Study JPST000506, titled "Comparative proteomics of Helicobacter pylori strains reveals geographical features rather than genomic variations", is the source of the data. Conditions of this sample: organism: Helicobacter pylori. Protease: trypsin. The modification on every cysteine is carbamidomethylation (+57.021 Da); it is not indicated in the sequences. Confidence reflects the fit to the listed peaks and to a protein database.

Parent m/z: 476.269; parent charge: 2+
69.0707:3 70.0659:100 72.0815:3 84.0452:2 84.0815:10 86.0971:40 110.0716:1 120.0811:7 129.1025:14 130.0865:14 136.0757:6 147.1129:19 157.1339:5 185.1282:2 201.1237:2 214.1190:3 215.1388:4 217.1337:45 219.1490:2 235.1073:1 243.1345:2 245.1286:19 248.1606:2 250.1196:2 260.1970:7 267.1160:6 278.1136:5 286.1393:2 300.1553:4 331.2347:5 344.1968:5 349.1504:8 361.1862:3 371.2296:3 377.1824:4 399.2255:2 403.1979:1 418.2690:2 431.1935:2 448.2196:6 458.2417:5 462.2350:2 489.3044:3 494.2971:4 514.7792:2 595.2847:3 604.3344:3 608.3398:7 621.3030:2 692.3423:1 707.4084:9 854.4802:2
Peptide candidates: {"PFVNYAIK": "99%"}
Elemental formula: C47H70N10O11
Calculated monoisotopic mass: 950.5226 Da
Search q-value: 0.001
Protein: NADPH-dependent 7-cyano-7-deazaguanine reductase (queF, O25959)
Organism: Helicobacter pylori
Observed mass: 950.523 Da
Assigned peaks:
  147.1129 y1
  260.1970 y2
  331.2347 y3
  494.2971 y4
  608.3398 y5
  707.4084 y6
  854.4802 y7
  245.1286 b2
  344.1968 b3
  458.2417 b4
  621.3030 b5
  692.3423 b6
  129.1025 y1-18
  130.0865 y1-17
  217.1337 a2
  157.1339 int. AI-28
  185.1282 int. AI
  214.1190 int. VN
  235.1073 int. YA
  250.1196 int. NY-28
  278.1136 int. NY
  349.1504 int. NYA
  361.1862 int. FVN
  377.1824 int. VNY
  448.2196 int. VNYA
  462.2350 int. NYAI
  70.0659 imm(P)
  72.0815 imm(V)
  84.0815 imm(K-17)
  86.0971 imm(L/I)
  120.0811 imm(F)
  136.0757 imm(Y)